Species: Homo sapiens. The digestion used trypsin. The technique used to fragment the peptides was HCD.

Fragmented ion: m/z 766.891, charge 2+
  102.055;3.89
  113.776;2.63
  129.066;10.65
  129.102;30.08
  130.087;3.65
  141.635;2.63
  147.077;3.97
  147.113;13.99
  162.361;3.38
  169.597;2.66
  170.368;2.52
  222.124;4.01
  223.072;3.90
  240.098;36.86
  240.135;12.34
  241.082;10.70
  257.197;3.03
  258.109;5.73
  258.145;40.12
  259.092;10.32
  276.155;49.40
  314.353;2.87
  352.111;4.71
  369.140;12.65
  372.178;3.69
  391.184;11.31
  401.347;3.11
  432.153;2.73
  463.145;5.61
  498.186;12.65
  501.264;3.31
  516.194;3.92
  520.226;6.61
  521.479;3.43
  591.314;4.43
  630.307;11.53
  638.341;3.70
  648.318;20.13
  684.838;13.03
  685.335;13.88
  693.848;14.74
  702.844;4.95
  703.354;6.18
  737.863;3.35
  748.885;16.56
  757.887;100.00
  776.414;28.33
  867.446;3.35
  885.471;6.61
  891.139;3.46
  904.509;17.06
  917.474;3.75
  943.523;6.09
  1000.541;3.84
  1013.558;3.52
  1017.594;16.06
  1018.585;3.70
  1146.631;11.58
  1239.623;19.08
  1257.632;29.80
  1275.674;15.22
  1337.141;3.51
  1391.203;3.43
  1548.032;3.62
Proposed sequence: EQEELKKKEDEK
Reliability: 0.99
Also possible: -
Calculated mass: 1531.7730 Da | Intensity explained: 81% | Organism: Homo sapiens | Measured neutral mass: 1531.767 Da | Order not fixed by the main ion series: E1-Q2
Peaks accounted for: parent-H2O^2+ at 757.887 | y(2) at 276.155 | y(2)-H2O at 258.145 | b(2)-H2O at 240.098 | y(1)-H2O at 129.102 | b(10) at 1257.632 | y(6) at 776.414 | y(5) at 648.318 | b(10)-H2O at 1239.623 | y(7) at 904.509 | y(8) at 1017.594 | y(10) at 1275.674 | b(11)^2+ at 693.848 | y(1) at 147.113 | b(11)-NH3^2+ at 685.335 | b(11)-H2O^2+ at 684.838 | b(3)-H2O at 369.140 | b(4)-H2O at 498.186 | y(9) at 1146.631 | y(5)-H2O at 630.307 | y(3) at 391.184 | b(2)-NH3 at 241.082 | int. EE at 259.092 | y(4) at 520.226 | b(7) at 885.471 | b(2) at 258.109 | b(4) at 516.194 | a(1) at 102.055 | y(10)^2+ at 638.341 | int. EEL at 372.178 | y(1)-NH3 at 130.087 | b(8) at 1013.558 | b(7)-H2O at 867.446 | int. KKED at 501.264 | int. KK at 257.197